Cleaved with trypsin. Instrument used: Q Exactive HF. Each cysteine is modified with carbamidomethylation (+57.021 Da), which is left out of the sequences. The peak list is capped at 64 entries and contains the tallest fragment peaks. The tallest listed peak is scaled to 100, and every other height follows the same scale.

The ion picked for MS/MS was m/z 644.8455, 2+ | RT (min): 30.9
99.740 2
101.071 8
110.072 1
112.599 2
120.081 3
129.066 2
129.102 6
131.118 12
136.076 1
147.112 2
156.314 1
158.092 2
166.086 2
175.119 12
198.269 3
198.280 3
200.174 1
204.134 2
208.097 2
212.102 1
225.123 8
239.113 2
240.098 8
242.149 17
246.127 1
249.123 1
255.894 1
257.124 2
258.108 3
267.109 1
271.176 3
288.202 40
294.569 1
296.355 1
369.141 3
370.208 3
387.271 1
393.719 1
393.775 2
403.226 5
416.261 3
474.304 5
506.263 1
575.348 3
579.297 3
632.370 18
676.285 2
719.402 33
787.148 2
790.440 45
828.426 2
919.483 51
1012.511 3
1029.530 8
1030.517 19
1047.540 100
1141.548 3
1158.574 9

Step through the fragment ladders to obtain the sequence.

In neutral form, the 2+ precursor at m/z 644.8455 has a mass of 1287.676 Da.

With water plus a proton (19.018) as the starting point, the y ladder from the C-terminus reads:
y1 175.119: +156.101 = R
y2 288.202: +113.083 = L/I
y3 387.271: +99.069 = V
y4 474.304: +87.033 = S
y5 575.348: +101.044 = T
y6 632.370: +57.022 = G
y7 719.402: +87.032 = S
y8 790.440: +71.038 = A
y9 919.483: +129.043 = E
y10 1047.540: +128.057 = Q
The last y ion falls 241.14 short of MH+, which corresponds to a gap, perhaps L/I + Q

b series, N-terminal end first, starting from the mass of a proton (1.007):
b2 242.149: +241.142 = a gap, perhaps L/I + Q
b3 370.208: +128.059 = Q

Together the steps give {241.142}QEASGTSVLR, with each open stretch written as its mass. Any L could be I.

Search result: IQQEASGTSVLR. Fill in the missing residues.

- IQ: calculated 241.143, observed 241.142
Total: 1287.678 Da calculated, 1287.676 Da from the precursor.

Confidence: secure, 99%
Identified fragments: imm Q = 101.071 | y1-NH3 = 158.092 | y1 = 175.119 | b2-NH3 = 225.123 | QE-H2O internal = 240.098 | b2 = 242.149 | QQ internal = 257.124 | QE internal = 258.108 | y2-NH3 = 271.176 | y2 = 288.202 | b3 = 370.208 | y3 = 387.271 | y4 = 474.304 | y5 = 575.348 | y11-H2O++ = 579.297 | y6 = 632.370 | y7 = 719.402 | y8 = 790.440 | y9 = 919.483 | y10-H2O = 1029.530 | y10-NH3 = 1030.517 | y10 = 1047.540 | y11-NH3 = 1158.574